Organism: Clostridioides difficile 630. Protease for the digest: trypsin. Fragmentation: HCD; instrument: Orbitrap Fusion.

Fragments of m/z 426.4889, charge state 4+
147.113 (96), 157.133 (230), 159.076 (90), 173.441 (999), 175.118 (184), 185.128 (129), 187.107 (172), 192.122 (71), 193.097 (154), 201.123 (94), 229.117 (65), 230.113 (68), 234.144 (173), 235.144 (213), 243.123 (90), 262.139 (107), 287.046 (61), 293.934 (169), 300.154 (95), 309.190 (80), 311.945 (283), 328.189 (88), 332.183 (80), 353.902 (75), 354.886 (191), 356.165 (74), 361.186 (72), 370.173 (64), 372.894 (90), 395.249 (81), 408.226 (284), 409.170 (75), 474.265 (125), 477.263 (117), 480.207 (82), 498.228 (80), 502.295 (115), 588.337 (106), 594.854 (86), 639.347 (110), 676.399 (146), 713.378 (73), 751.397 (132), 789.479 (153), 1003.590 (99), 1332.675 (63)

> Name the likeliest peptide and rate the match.
TGAASGAAIDVLAKKDSK
Confidence: confident

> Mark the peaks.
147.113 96 y1
157.133 230 ?
159.076 90 b2
173.441 999 ?
175.118 184 ?
185.128 129 ?
187.107 172 ?
192.122 71 ?
193.097 154 ?
201.123 94 ?
229.117 65 ?
230.113 68 b3
234.144 173 y2
235.144 213 ?
243.123 90 ?
262.139 107 ?
287.046 61 ?
293.934 169 ?
300.154 95 internal AID
309.190 80 ?
311.945 283 ?
328.189 88 internal IDV
332.183 80 ?
353.902 75 ?
354.886 191 ?
356.165 74 ?
361.186 72 ?
370.173 64 b5-H2O
372.894 90 y10+++
395.249 81 y7++
408.226 284 ?
409.170 75 ?
474.265 125 ?
477.263 117 y4
480.207 82 ?
498.228 80 b7-H2O
502.295 115 y9++
588.337 106 y5-NH3
594.854 86 ?
639.347 110 ?
676.399 146 y6
713.378 73 ?
751.397 132 ?
789.479 153 y7
1003.590 99 y9
1332.675 63 ?

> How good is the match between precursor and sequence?
We calculate m/z 426.4888, so the error is +0.2 ppm.

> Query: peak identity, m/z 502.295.
The ion observed at m/z 502.295 is y9++. It represents the last 9 residues (DVLAKKDSK), charge 2+.

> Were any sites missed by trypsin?
Missed after K14 and K15; count 2.